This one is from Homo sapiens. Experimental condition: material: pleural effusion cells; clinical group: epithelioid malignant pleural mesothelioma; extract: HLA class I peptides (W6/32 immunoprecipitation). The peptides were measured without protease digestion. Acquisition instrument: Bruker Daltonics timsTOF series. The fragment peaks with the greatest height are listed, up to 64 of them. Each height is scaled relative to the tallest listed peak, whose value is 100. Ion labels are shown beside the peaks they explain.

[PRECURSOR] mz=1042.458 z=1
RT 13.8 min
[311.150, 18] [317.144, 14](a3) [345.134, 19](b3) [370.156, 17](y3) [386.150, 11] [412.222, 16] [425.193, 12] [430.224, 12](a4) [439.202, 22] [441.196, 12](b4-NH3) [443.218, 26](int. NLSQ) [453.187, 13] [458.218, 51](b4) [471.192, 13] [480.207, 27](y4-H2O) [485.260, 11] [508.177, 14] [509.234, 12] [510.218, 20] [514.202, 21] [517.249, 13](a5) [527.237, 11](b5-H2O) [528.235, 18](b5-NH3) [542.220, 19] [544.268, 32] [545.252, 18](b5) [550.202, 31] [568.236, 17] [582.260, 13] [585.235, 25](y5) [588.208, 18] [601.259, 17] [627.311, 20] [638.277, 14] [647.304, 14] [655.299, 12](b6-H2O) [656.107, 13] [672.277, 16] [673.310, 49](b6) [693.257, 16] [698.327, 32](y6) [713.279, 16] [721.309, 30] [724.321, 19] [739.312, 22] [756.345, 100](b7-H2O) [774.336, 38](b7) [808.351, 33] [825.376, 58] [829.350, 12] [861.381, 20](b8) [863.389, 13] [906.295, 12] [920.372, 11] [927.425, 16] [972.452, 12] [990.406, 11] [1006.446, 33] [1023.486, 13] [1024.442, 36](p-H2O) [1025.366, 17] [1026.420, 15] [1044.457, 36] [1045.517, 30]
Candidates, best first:
1. ETNLSQTSY, confident, 99%
Modified residues: none
Molecular formula: C43H67N11O19
Calculated mass: 1041.4615 Da
Share of listed intensity explained: 40%
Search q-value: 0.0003
Protein: S-adenosylmethionine decarboxylase proenzyme (AMD1, P17707)
Residues: 256-264
Neutral mass: 1041.451 Da
Stretches of unproven order: E1-N3